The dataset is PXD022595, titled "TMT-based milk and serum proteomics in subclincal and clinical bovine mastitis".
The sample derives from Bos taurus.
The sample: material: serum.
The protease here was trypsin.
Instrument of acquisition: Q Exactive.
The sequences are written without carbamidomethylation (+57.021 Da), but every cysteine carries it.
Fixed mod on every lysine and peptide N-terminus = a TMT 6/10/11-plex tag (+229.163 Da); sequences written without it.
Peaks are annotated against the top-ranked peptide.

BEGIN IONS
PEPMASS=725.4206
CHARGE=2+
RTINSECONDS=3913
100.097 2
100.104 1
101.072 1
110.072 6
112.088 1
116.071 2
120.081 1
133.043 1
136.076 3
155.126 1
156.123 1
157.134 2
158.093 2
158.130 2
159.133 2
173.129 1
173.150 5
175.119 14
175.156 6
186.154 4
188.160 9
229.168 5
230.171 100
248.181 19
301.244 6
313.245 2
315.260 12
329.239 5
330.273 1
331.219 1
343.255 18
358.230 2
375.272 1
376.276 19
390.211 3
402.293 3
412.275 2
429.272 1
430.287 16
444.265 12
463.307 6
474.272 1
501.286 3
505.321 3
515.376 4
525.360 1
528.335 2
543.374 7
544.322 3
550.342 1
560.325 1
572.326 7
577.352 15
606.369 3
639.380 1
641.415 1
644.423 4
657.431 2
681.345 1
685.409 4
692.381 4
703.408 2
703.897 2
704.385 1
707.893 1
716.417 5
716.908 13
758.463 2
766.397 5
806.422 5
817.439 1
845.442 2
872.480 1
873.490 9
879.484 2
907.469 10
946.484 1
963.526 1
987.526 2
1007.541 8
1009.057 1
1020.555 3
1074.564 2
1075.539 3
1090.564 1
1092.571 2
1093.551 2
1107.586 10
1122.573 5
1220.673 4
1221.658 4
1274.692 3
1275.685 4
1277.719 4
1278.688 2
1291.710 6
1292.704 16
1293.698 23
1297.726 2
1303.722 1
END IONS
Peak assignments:
y1: 376.276
y2: 463.307
y3: 577.352
y4: 692.381
y5: 806.422
y6: 907.469
y7: 1020.555
y8: 1107.586
b1: 343.255
b2: 430.287
b3: 543.374
b4: 644.423
b5: 758.463
b6: 873.490
b7: 987.526
b8: 1074.564
y3-NH3: 560.325
y8-NH3: 1090.564
b2-H2O: 412.275
b3-H2O: 525.360
a1: 315.260
a2: 402.293
a3: 515.376
p-H2O^2+: 716.417
p-NH3^2+: 716.908
whole tag: 230.171
ID: LSITNDNSK
P(correct): 75%
Observed mass: 1448.827 Da